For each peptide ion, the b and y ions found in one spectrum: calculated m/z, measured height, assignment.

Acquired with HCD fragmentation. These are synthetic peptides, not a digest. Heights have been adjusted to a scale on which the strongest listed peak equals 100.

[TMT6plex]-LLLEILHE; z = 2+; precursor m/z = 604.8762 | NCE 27
285.119 100 y2
343.254 4 b1
398.203 18 y3
456.338 4 b2
511.287 7 y4
531.350 74 b7^2
569.422 5 b3
698.465 29 b4
753.414 1 y6
811.549 49 b5
866.498 3 y7
924.633 89 b6

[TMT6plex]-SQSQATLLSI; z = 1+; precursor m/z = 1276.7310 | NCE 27
317.202 2 b1
445.261 10 b2
532.293 7 b3
660.351 23 b4
731.389 32 b5
832.436 42 b6
945.520 73 b7
1058.604 100 b8
1145.636 37 b9

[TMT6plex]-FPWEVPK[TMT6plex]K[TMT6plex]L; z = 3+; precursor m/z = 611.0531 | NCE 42
377.239 100 b1
472.339 47 y4^2
474.291 5 b2
489.360 14 y2
521.873 23 y5^2
586.394 11 y6^2
660.371 10 b3
679.434 13 y7^2
727.960 48 y8^2
789.413 25 b4
846.618 3 y3
888.482 8 b5
943.670 35 y4
1042.739 5 y5
1171.781 5 y6
1357.861 2 y7

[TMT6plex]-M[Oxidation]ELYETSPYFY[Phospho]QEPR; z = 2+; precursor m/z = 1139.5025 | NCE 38
175.119 20 y1
272.172 100 y2
377.206 8 b1
401.214 4 y3
506.248 11 b2
529.273 4 y4
619.332 8 b3
772.303 7 y5
782.396 4 b4
911.438 4 b5
919.371 6 y6
1012.486 3 b6
1099.518 12 b7
1179.487 24 y8
1266.519 9 y9
1367.567 11 y10
1496.609 5 y11
1659.673 7 y12
1772.757 4 y13

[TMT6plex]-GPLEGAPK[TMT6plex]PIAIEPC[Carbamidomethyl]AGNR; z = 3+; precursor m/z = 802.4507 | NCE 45
175.119 49 y1
287.192 64 b1
289.162 4 y2
346.183 9 y3
384.244 14 b2
417.220 15 y4
497.328 33 b3
577.251 5 y5
604.874 34 b8^2
626.371 54 b4
653.400 2 b9^2
674.304 100 y6
683.393 66 b5
709.942 16 b10^2
745.461 10 b11^2
754.430 42 b6
802.003 3 b12^2
803.346 8 y7
826.461 3 y13^2
851.482 3 b7
866.524 2 b13^2
916.431 8 y8
987.468 15 y9
1100.552 4 y10
1197.604 30 y11
1208.740 1 b8
1651.915 2 y13

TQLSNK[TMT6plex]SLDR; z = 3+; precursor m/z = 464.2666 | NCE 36
175.119 51 y1
202.119 4 y3^2
230.114 38 b2
290.146 4 y2
343.198 2 b3
403.230 6 y3
424.264 8 y5^2
481.285 18 y6^2
490.262 20 y4
524.801 75 y7^2
581.343 100 y8^2
645.372 7 y9^2
988.562 6 b7

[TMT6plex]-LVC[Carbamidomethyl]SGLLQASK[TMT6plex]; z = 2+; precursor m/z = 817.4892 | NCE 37
343.254 100 b1
376.276 38 y1
442.323 54 b2
463.308 45 y2
534.345 48 y3
602.353 28 b3
662.403 40 y4
689.385 18 b4
746.407 44 b5
775.488 35 y5
859.491 56 b6
888.572 9 y6
945.593 20 y7
972.575 38 b7
1032.625 20 y8
1100.634 30 b8
1171.671 14 b9
1192.656 31 y9
1258.703 6 b10
1291.724 23 y10

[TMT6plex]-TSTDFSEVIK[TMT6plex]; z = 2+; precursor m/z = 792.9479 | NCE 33
331.218 36 b1
376.276 100 y1
418.250 18 b2
489.360 46 y2
519.298 13 b3
588.428 28 y3
634.325 100 b4
717.471 12 y4
781.393 19 b5
804.503 23 y5
868.425 11 b6
951.571 43 y6
997.468 29 b7
1066.598 8 y7
1096.536 25 b8
1167.646 7 y8
1209.620 17 b9
1254.678 10 y9

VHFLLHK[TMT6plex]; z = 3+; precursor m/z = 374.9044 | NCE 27
237.135 39 b2
257.171 77 y2^2
313.713 34 y3^2
370.255 13 y4^2
376.276 100 y1
384.203 13 b3
443.789 69 y5^2
497.287 10 b4
512.319 31 y6^2
513.335 49 y2
610.371 3 b5
626.419 16 y3
739.503 8 y4

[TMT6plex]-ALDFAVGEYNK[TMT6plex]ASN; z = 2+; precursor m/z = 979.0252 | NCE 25
301.207 17 b1
414.291 22 b2
529.318 100 b3
648.388 8 y4
676.387 18 b4
747.424 29 b5
762.431 8 y5
833.964 33 b11^2
846.492 43 b6
869.482 42 b12^2
903.514 6 b7
912.998 44 b13^2
925.494 16 y6
1032.556 11 b8
1054.537 5 y7
1111.558 31 y8
1195.620 4 b9
1210.627 11 y9
1281.664 6 y10
1428.732 17 y11
1543.759 2 y12

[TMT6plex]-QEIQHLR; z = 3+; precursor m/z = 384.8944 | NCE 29
175.119 24 y1
213.135 14 y3^2
288.203 23 y2
358.229 32 b1
425.262 44 y3
487.271 100 b2
553.320 35 y4
600.355 24 b3
666.405 3 y5
728.414 8 b4
795.447 2 y6